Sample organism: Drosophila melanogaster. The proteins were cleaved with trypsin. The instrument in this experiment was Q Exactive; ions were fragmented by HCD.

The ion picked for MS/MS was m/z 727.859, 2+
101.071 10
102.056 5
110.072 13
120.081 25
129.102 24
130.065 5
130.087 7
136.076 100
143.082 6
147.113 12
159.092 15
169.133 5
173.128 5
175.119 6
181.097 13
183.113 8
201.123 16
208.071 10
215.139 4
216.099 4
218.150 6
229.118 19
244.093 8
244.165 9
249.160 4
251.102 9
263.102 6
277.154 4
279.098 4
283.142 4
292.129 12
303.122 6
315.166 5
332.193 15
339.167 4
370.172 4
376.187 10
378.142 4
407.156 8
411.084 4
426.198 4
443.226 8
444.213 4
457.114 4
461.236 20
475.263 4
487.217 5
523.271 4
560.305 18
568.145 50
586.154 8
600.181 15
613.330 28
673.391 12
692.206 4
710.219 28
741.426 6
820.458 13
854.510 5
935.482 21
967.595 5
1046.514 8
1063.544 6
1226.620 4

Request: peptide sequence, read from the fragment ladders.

Precursor record: m/z 727.859 | charge 2+ | neutral mass 1453.703 Da.

From the C-terminus, the y series, with water plus one proton (19.018) as its origin:
y1 147.113: +128.095 = K
y2 218.150: +71.037 = A
y3 332.193: +114.043 = N
y4 461.236: +129.043 = E
y5 560.305: +99.069 = V
y6 673.391: +113.086 = L/I
y7 820.458: +147.067 = F
y8 935.482: +115.024 = D
y9 1063.544: +128.062 = Q
Remaining mass between the last y ion and MH+: 391.17 = an open gap

Combined: [391.17 Da]QDFLVENAK. These steps give only the mass of each gap. Mass does not tell L from I, so L stands for either.

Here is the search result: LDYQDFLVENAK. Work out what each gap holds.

Gap 391.17 -> LDY (391.174)
Peptide mass: 1453.709 Da (calculated).

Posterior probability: 99%
Identified fragments:
* 136.076 = Y immonium
* 120.081 = F immonium
* 129.102 = y1-H2O
* 935.482 = y8
* 461.236 = y4
* 229.118 = b2
* 560.305 = y5
* 201.123 = a2
* 332.193 = y3
* 820.458 = y7
* 147.113 = y1
* 673.391 = y6
* 292.129 = internal YQ
* 101.071 = Q immonium
* 376.187 = internal DFL
* 251.102 = internal DY-CO
* 1046.514 = y9-NH3
* 443.226 = y4-H2O
* 244.093 = internal QD
* 407.156 = internal DYQ
* 130.087 = y1-NH3
* 218.150 = y2
* 1063.544 = y9
* 263.102 = internal DF
* 315.166 = y3-NH3
* 102.056 = E immonium
* 216.099 = internal QD-CO
* 523.271 = y9-H2O^2+
* 279.098 = internal DY
* 444.213 = y4-NH3